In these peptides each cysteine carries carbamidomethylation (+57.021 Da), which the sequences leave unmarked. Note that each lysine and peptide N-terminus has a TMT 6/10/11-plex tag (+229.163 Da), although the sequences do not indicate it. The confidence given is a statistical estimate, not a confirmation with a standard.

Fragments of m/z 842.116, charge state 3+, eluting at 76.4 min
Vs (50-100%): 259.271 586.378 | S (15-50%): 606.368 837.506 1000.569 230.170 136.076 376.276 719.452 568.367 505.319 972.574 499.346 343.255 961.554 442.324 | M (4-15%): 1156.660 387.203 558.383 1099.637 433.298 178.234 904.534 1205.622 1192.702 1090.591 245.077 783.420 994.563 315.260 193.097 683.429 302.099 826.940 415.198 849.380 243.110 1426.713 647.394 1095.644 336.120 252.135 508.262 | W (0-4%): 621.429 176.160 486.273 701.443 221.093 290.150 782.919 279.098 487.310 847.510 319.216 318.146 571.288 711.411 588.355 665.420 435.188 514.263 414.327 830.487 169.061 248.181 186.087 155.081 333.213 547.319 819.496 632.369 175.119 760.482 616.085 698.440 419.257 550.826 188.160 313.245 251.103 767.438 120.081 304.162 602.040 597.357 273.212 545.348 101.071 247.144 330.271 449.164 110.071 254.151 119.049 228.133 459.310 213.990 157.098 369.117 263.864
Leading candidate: LVGSPPGYVGYDEGGQLTEK
Conf.: 99%
Close rivals: none in contention
Modifications: only the fixed ones
Elemental formula: C108[13C]8H180N24[15N]2O36
Cleavages seen: 18 of 19
Protein match: Negative regulator of genetic competence ClpC/MecB (clpC, P37571)
Location: 586-605
Measured neutral mass: 2523.326 Da
Fragment assignments: 586.38 -> b4, 606.37 -> y3, 837.51 -> b7, 1000.57 -> b8, 230.17 -> cleaved tag, 136.08 -> imm(Y), 376.28 -> y1, 719.45 -> y4, 568.37 -> b4-H2O, 505.32 -> y2, 972.57 -> a8, 499.35 -> b3, 343.26 -> b1, 961.55 -> y7, 442.32 -> b2, 1156.66 -> b10, 558.38 -> a4, 1099.64 -> b9, 904.53 -> y6, 1205.62 -> y9, 1090.59 -> y8, 245.08 -> int DE, 315.26 -> a1, 193.10 -> int GY-CO, 683.43 -> b5, 302.10 -> int DEG, 415.20 -> int PPGY, 243.11 -> int GGQ, 336.12 -> int GYD, 252.14 -> int PPG, 701.44 -> y4-H2O, 221.09 -> int GY, 279.10 -> int YD, 487.31 -> y2-H2O, 847.51 -> y5, 318.15 -> int PGY, 571.29 -> int PPGYVG, 588.36 -> y3-H2O, 665.42 -> b5-H2O, 435.19 -> int VGYD, 514.26 -> int PPGYV, 414.33 -> a2, 830.49 -> y5-NH3, 186.09 -> int GQ, 155.08 -> int PG, 819.50 -> b7-H2O, 251.10 -> int YD-CO, 101.07 -> imm(Q), 157.10 -> int VG

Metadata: Derived from Bacillus subtilis PY79. Proteins were proteolysed with trypsin. MS used: Orbitrap Fusion.